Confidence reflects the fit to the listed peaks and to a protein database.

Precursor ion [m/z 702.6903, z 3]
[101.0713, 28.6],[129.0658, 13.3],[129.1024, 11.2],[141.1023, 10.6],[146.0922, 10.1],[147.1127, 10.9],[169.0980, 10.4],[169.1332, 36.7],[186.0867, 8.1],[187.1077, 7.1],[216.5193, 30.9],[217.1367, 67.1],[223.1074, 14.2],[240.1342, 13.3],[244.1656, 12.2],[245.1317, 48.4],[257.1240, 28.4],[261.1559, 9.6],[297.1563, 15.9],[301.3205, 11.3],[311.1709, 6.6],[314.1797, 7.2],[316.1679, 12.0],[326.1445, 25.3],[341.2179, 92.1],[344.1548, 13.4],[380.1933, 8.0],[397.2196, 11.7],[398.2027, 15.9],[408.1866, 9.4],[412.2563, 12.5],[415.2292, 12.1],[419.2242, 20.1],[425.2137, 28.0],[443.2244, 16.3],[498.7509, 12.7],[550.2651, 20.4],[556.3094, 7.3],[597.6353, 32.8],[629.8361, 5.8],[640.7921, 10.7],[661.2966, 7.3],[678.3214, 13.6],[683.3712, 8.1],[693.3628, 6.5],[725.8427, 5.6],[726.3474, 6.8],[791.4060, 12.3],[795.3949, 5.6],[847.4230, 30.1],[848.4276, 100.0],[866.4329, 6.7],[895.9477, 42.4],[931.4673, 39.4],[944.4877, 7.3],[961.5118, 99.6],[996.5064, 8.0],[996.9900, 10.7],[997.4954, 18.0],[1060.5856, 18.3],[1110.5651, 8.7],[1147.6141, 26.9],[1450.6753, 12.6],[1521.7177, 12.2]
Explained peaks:
147.1127  y1 +K
244.1656  y2 +P
341.2179  y3 +P
412.2563  y4 +A
683.3712  y7 +GDV
996.5064  y10 +PSE
498.7509  y10^2+
847.4230  y16^2+
895.9477  y17^2+ +P
597.6353  y17^3+
931.4673  y18^2+ +A
996.9900  y19^2+ +M
245.1317  b2 +IM
316.1679  b3 +A
1110.5651  b10
129.1024  y1-H2O
795.3949  y8-NH3
217.1367  a2
997.4954  y19^2+ 13C
Matches:
* IMAPPERDLSPSEGDVAPPK, probability 99%
Mods: none
Chemical formula: C91H148N24O31S
Theoretical neutral mass: 2105.0463 Da
Error: +1.3 ppm
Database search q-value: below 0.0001
Source protein: Capping protein inhibiting regulator of actin like (Cracdl, E9Q3M9)
Location: 603-622
Taxon: Mus musculus
Neutral mass: 2105.049 Da
Order not shown by the fragments: P5-S10, P11-E13, G14-V16
Probable co-eluting peptide: AGQSVIGLQMGTNK (2+, m/z 702.37): b2 129.0658, b3 257.1240, y2 261.1559, b4 344.1548, y4 419.2242, b5 443.2244, y5 550.2651, b6 556.3094, y6 678.3214, y7 791.4060, y8 848.4276, y9 961.5118, y10 1060.5856, y11 1147.6141

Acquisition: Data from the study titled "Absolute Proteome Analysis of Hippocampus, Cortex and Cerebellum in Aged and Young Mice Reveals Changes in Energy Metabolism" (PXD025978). The sample under study is from Mus musculus. Experimental condition: strain: C57BL/10J; extract: SDS lysate, MED FASP LysC and trypsin digest. The peptides come from proteins digested with trypsin. Mass spectrometer Q Exactive HF, fragmentation HCD.